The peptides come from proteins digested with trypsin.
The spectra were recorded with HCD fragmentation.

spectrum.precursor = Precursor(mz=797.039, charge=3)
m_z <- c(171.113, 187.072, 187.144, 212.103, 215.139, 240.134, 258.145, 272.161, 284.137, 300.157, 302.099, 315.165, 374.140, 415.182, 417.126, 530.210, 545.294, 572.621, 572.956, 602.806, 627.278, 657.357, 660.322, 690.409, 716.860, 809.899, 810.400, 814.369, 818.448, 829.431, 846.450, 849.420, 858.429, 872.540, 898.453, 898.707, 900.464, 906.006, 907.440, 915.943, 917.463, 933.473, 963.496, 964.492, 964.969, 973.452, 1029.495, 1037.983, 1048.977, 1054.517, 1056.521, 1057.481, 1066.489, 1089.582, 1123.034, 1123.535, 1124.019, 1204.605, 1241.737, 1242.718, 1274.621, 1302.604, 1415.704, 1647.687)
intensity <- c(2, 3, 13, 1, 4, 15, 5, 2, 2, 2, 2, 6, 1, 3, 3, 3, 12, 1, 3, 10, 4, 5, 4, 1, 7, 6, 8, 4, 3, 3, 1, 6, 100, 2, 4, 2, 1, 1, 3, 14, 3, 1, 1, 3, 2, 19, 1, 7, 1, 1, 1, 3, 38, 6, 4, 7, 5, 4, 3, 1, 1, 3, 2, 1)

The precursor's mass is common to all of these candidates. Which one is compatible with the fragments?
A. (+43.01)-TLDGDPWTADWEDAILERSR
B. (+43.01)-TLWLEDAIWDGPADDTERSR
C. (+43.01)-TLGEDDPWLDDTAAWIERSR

C; (+43.01)-TLGEDDPWLDDTAAWIERSR.

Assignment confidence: 0.99
Peaks accounted for: 846.450 y6; 1089.582 y9; 545.294 y9 2+; 1204.605 y10; 602.806 y10 2+; 660.322 y11 2+; 716.860 y12 2+; 809.899 y13 2+; 858.429 y14 2+; 915.943 y15 2+; 973.452 y16 2+; 1037.983 y17 2+; 1066.489 y18 2+; 1123.034 y19 2+; 258.145 b2; 315.165 b3; 829.431 y6-NH3; 900.464 y7-NH3; 1302.604 y11-NH3; 1415.704 y12-NH3; 849.420 y14-H2O 2+; 907.440 y15-NH3 2+; 1057.481 y18-H2O 2+; 240.134 b2-H2O; 171.113 int LG; 187.072 int GE; 284.137 int PW; 300.157 int LGE; 302.099 int GED; 415.182 int LGED; 417.126 int GEDD; 627.278 int PWLDD; 810.400 y13 2+ iso1; 1123.535 y19 2+ iso1